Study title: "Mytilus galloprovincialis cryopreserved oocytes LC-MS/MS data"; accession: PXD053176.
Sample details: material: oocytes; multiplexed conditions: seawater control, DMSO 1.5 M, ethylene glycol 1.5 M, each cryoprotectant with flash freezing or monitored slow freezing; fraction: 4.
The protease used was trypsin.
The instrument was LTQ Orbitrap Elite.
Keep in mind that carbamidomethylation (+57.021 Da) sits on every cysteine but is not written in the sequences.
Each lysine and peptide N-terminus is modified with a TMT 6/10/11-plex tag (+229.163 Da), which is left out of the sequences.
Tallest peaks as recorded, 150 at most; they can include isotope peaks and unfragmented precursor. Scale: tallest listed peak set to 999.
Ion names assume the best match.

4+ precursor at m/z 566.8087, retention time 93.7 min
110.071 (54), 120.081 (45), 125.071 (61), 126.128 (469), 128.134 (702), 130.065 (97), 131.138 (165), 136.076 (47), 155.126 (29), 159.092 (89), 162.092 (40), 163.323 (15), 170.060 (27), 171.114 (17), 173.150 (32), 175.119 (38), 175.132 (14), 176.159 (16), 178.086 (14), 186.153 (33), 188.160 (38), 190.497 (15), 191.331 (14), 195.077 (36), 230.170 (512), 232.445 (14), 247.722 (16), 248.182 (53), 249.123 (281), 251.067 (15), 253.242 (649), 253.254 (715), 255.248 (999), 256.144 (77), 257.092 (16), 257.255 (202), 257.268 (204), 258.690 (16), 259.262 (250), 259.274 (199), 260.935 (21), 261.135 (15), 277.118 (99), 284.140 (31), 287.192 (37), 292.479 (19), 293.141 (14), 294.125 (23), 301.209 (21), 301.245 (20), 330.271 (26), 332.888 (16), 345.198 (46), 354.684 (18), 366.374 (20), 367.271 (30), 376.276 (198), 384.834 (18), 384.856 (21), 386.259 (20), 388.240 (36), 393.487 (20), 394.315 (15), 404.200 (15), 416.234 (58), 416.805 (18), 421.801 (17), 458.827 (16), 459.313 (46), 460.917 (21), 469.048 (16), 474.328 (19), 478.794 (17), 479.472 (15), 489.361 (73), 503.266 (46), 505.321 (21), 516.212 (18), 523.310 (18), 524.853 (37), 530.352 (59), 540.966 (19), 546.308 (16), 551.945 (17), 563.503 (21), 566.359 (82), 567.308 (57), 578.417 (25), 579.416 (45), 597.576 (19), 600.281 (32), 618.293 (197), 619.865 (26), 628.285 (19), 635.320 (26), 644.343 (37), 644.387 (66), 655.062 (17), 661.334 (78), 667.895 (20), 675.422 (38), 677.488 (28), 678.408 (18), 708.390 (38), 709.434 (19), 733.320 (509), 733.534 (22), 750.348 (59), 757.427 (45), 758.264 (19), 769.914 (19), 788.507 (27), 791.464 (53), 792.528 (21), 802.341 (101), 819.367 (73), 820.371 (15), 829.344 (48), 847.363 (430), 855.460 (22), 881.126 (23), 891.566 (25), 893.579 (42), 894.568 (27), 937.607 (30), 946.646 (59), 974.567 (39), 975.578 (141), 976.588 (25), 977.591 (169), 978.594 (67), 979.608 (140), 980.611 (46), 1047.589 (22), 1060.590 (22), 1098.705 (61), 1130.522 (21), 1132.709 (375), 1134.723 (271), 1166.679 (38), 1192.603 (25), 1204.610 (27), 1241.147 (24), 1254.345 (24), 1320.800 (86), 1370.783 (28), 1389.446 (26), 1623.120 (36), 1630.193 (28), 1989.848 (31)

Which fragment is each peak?
376.276 = y1 +K; 733.534 = y2 +K; 367.271 = y2²⁺; 416.805 = y3²⁺ +V; 946.646 = y4 +N; 1134.723 = y6 +ST; 1320.800 = y7 +W; 709.434 = y8²⁺ +P; 287.192 = b1 +G; 416.234 = b2 +E; 503.266 = b3 +S; 618.293 = b4 +D; 733.320 = b5 +D; 847.363 = b6 +N; 600.281 = b4-H2O; 388.240 = a2; 819.367 = a6; 159.092 = imm(W); 230.170 = whole tag; 126.128 = reporter; 128.134 = reporter; 131.138 = reporter; 820.371 = a6 iso1

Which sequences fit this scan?
GESDDNPWSTNVKK
Assignment confidence: 99%

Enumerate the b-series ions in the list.
b1, b2, b3, b4, b5 and b6.